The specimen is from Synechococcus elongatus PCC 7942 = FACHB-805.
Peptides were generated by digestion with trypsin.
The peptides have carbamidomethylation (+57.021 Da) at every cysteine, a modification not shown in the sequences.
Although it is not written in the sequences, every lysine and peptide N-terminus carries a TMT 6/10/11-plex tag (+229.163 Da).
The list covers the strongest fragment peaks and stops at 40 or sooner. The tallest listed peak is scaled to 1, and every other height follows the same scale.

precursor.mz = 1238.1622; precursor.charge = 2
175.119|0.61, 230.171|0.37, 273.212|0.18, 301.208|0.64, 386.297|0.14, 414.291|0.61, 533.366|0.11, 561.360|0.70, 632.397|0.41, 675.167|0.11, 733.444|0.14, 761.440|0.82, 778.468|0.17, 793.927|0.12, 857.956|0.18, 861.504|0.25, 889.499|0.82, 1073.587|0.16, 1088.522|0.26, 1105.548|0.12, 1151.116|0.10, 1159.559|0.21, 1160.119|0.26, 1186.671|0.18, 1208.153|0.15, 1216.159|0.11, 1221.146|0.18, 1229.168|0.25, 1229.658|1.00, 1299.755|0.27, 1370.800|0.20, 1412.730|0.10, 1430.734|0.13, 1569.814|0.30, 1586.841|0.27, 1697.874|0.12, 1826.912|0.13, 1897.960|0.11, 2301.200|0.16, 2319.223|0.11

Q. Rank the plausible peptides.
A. ALFAEQPSLIAPGGNAYTNRR
P(correct): 0.99

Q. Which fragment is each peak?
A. 175.119 y1, 230.171 cleaved tag, 273.212 a1, 301.208 b1, 386.297 a2, 414.291 b2, 533.366 a3, 561.360 b3, 632.397 b4, 733.444 a5, 761.440 b5, 793.927 y15(2+), 857.956 y16(2+), 861.504 a6, 889.499 b6, 1073.587 b8, 1088.522 y10-NH3, 1105.548 y10, 1151.116 b20(2+), 1159.559 y11-NH3, 1186.671 b9, 1229.168 parent-H2O(2+), 1229.658 parent-NH3(2+), 1299.755 b10, 1370.800 b11, 1569.814 y15-NH3, 1586.841 y15, 1697.874 y16-NH3, 1826.912 y17-NH3, 1897.960 y18-NH3, 2301.200 b20

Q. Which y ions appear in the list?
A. y1, y10, y15 and y16.

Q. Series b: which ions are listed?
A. b1, b2, b3, b4, b5, b6, b8, b9, b10, b11 and b20.

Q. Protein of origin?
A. C-phycocyanin beta subunit (cpcB1, P06539), residues 59 to 79.